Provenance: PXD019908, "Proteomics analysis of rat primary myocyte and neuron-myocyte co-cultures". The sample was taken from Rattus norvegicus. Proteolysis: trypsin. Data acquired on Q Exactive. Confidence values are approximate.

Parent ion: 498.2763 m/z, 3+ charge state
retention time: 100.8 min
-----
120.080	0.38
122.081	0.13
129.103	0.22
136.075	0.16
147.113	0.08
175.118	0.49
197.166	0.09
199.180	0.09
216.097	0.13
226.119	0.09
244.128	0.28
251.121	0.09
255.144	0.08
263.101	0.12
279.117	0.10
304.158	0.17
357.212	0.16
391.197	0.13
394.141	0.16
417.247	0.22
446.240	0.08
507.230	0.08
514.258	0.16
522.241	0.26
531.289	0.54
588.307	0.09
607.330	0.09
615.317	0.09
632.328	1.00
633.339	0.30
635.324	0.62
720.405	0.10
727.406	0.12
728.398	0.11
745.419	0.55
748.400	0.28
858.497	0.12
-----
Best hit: KDFMILLTNLER
Confidence in the match: near certain
Alternative assignments: n/a
Molecular formula: C67H113N17O19S
Error: -3.3 ppm
Bonds covered: 10 of 11
Stretches of unproven order: K1-D2
Fragment assignments:
632.328  y5
635.324  b5
745.419  y6
531.289  y4
175.118  y1
120.080  F immonium
748.400  b6
244.128  b2
522.241  b4
417.247  y3
304.158  y2
514.258  y4-NH3
394.141  int DFM
216.097  int TN
391.197  b3
263.101  int DF
727.406  y6-H2O
858.497  y7
728.398  y6-NH3
720.405  a6
279.117  int FM
226.119  b2-H2O
251.121  int FM-CO
615.317  y5-NH3